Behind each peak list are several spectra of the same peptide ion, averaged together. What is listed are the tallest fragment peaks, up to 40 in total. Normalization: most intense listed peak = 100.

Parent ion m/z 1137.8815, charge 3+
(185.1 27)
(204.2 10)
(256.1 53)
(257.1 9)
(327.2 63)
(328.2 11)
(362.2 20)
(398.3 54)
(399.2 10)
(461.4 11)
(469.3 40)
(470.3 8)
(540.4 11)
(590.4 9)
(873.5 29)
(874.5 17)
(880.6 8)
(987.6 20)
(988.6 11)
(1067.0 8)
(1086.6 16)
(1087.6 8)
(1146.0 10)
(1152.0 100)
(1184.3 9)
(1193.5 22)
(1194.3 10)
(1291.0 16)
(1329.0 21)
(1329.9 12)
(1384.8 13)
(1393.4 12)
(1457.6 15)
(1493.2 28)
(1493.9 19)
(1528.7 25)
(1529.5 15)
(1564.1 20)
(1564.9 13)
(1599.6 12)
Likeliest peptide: AAAAAAAEQGVDAARKEEEEEQ(deam)VVNPWEVSAGK
Posterior probability: 60%
Competing matches: AAAAAAAEQ(deam)GVDAARKEEEEEQVVNPWEVSAGK, probability 15%; AAAAAAAEQGVDAARKEEEEEQVVN(deam)PWEVSAGK, probability 15%
These differ only in where the modification sits.
Fragment assignments, taking the likeliest candidate: 204.2: y2 | 362.2: y4 | 461.4: y5 | 590.4: y6 | 873.5: y8 | 874.5: y8 13C | 987.6: y9 | 988.6: y9 13C | 1067.0: y30 3+ | 1086.6: y10 | 1087.6: y10 13C | 1193.5: y21 2+ | 1329.0: y24 2+ | 1393.4: y25 2+ | 1457.6: y26 2+ | 1493.2: y27 2+ | 1528.7: y28 2+ | 1564.1: y29 2+ | 1599.6: y30 2+

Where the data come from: Derived from Zea mays. Note that fragmentation was by HCD. Fragment m/z values are accurate only to about 0.5.